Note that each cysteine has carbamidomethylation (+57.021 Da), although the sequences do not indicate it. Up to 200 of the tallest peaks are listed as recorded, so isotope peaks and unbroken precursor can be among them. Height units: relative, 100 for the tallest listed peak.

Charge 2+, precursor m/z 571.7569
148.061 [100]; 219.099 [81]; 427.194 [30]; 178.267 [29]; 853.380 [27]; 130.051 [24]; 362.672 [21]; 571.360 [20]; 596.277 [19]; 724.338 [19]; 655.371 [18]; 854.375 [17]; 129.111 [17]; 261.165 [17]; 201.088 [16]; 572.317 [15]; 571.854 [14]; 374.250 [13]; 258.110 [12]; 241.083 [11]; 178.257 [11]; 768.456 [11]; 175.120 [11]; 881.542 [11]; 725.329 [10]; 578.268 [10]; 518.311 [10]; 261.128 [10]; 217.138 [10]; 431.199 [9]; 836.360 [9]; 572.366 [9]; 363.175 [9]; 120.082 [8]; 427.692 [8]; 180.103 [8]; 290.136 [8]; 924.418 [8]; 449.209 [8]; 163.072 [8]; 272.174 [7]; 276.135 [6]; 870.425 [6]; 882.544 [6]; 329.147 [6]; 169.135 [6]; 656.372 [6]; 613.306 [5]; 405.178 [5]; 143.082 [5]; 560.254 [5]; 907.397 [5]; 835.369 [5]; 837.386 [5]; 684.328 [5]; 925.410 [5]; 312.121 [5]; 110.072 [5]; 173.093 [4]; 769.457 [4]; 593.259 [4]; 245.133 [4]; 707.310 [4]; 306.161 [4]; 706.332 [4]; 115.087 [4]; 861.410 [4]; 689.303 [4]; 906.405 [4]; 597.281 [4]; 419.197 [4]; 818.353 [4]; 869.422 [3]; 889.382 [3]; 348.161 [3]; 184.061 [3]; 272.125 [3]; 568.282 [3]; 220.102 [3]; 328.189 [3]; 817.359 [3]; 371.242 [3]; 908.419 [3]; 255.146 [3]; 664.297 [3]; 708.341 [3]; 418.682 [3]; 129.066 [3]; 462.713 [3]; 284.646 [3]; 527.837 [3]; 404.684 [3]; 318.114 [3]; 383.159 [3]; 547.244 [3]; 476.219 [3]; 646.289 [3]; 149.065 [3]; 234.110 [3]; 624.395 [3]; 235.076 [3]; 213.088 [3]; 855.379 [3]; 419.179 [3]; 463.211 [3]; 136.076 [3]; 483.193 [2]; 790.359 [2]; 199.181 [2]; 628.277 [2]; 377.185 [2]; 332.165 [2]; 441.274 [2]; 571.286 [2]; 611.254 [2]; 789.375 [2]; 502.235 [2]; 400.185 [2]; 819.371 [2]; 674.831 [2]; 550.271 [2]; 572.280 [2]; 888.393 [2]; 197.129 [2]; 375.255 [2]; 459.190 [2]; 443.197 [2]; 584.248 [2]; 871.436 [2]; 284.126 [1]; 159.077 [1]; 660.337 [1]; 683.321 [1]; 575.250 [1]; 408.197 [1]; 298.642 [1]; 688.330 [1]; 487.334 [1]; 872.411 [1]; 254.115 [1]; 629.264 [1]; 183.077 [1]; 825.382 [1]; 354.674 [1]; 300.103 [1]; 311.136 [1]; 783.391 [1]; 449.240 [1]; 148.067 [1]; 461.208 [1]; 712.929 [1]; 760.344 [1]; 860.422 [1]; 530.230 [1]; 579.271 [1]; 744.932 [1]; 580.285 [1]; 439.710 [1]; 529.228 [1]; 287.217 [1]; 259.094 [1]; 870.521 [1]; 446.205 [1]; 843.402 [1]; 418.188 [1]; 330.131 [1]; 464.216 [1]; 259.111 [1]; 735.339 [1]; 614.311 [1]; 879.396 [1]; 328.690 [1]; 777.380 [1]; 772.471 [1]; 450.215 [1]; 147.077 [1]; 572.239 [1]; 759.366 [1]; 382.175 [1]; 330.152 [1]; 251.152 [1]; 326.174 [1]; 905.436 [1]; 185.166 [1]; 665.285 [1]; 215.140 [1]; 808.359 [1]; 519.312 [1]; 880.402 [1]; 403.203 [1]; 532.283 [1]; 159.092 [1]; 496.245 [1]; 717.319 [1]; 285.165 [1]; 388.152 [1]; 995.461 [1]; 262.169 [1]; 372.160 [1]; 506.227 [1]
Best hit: LM[Oxidation]STFQEAAE
Probability correct: 99%
Mods: oxidation on M2 | Formula: C48H75N11O19S | Calculated monoisotopic mass: 1141.4961 Da | Precursor mass error: +2.7 ppm | Explained intensity: 43% | Cleavages seen: 8 of 9 | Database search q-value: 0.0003 | From protein: Hypothetical conserved protein (RHE_PA00136, Q2K2M2) | Species: Rhizobium etli | Neutral mass: 1141.499 Da | Order not fixed by the main ion series: L1-M2
Labelled peaks: 148.061 [y1 +E] | 219.099 [y2 +A] | 290.136 [y3 +A] | 547.244 [y5 +QE] | 261.128 [b2 +LM[Oxidation]] | 348.161 [b3 +S] | 449.209 [b4 +T] | 596.277 [b5 +F] | 724.338 [b6 +Q] | 853.380 [b7 +E] | 924.418 [b8 +A] | 995.461 [b9 +A] | 130.051 [y1-H2O] | 201.088 [y2-H2O] | 272.125 [y3-H2O] | 529.228 [y5-H2O] | 197.129 [b2-CH4SO] | 431.199 [b4-H2O] | 532.283 [b5-CH4SO] | 578.268 [b5-H2O] | 660.337 [b6-CH4SO] | 706.332 [b6-H2O] | 707.310 [b6-NH3] | 835.369 [b7-H2O] | 836.360 [b7-NH3] | 860.422 [b8-CH4SO] | 906.405 [b8-H2O] | 907.397 [b8-NH3] | 568.282 [a5] | 825.382 [a7] | 115.087 [int AA-CO] | 143.082 [int AA] | 235.076 [int M[Oxidation]S] | 258.110 [int QE] | 276.135 [int FQ] | 311.136 [int QEA-H2O] | 329.147 [int QEA] | 377.185 [int TFQ] | 400.185 [int QEAA] | 405.178 [int FQE] | 464.216 [int STFQ] | 476.219 [int FQEA] | 483.193 [int M[Oxidation]STF] | 506.227 [int TFQE] | 120.082 [immonium F] | 149.065 [y1 M+1] | 220.102 [y2 M+1] | 259.111 [int QE M+1] | 330.152 [int QEA M+1] | 450.215 [b4 M+1] | 579.271 [b5-H2O M+1] | 597.281 [b5 M+1]

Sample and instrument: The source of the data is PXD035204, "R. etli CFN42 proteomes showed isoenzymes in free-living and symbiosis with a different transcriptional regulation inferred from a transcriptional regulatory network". The sample was sourced from Rhizobium etli CFN 42. Sample details: strain: CFN42; material: bacteroids from root nodules; setting: symbiosis with Phaseolus vulgaris; time: 18 days post-inoculation. The proteins had been digested by trypsin. Peptides were fragmented with HCD and the spectra were recorded on LTQ.